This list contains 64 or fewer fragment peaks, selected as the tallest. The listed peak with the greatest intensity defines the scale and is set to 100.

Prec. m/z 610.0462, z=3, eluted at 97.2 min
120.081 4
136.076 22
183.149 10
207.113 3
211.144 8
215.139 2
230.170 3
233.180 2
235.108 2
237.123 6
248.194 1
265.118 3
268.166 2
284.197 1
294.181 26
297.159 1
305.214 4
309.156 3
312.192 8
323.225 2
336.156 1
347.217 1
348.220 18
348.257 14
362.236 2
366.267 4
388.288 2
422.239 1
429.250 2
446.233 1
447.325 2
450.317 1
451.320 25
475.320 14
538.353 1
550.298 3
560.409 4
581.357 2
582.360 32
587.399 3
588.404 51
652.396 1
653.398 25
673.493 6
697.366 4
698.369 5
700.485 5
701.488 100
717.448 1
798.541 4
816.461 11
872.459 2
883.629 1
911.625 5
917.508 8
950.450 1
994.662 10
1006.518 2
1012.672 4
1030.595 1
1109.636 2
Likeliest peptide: [+304.2071]-GLLLPLTYAMK[+304.2071]
How sure: high
Other candidates: none in contention
Modifications: a TMTpro tag on the N-terminus and a TMTpro tag on K11 | Precursor mass error: -1.2 ppm | Bonds covered: 10 of 10 | Order taken from the database: none
Fragment annotation: 451.320 [y_1] | 582.360 [y_2] | 653.398 [y_3] | 816.461 [y_4] | 917.508 [y_5] | 1030.595 [y_6] | 362.236 [b_1] | 475.320 [b_2] | 588.404 [b_3] | 701.488 [b_4] | 798.541 [b_5] | 911.625 [b_6] | 1012.672 [b_7] | 1109.636 [y_7-H2O] | 994.662 [b_7-H2O] | 447.325 [a_2] | 560.409 [a_3] | 673.493 [a_4] | 883.629 [a_6] | 183.149 [LP-CO internal] | 207.113 [YA-CO internal] | 211.144 [LP internal] | 215.139 [LT internal] | 235.108 [YA internal] | 237.123 [TY-CO internal] | 265.118 [TY internal] | 294.181 [PLT-H2O internal] | 312.192 [PLT internal] | 336.156 [TYA internal] | 136.076 [immonium Y] | 305.214 [whole tag]

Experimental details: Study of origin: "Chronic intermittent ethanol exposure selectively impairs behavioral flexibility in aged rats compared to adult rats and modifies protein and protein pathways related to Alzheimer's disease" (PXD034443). The sample comes from Rattus norvegicus. Conditions of this sample: material: hippocampus; time: aged (70 weeks old at start); tmt mix: ethanol gavage and water gavage rats; fraction: 8. The protease used was trypsin. Mass spectrometer used: Q Exactive HF.